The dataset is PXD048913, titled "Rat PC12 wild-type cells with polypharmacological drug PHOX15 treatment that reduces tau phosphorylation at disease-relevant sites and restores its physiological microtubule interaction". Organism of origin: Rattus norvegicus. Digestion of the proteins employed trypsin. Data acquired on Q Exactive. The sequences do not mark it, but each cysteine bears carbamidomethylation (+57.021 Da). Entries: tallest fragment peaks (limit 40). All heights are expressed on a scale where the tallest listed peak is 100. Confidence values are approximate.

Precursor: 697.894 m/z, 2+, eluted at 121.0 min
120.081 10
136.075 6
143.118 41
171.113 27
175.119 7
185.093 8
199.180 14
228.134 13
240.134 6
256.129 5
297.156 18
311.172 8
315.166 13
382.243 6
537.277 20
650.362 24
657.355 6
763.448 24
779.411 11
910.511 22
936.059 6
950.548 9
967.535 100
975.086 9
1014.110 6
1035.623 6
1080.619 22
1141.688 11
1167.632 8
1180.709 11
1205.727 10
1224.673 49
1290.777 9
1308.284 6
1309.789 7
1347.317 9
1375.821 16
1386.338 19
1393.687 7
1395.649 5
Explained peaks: {"y1 +R": 175.119, "y4 +FTN": 537.277, "y5 +L": 650.362, "y6 +L": 763.448, "y7 +F": 910.511, "y8 +G": 967.535, "y9 +I": 1080.619, "y11 +GS": 1224.673, "b2 +AV": 171.113, "b3 +G": 228.134, "b4 +S": 315.166, "b4-H2O": 297.156, "a2": 143.118, "imm. F": 120.081}
Proposed peptide: AVGSIGFLLFTNR
Confidence in the match: very strong
Alternative assignments: n/a
Mods: none | Matched intensity: 63% | Bond coverage: 9 of 12 | Protein: Low-density lipoprotein receptor (Ldlr, P35952)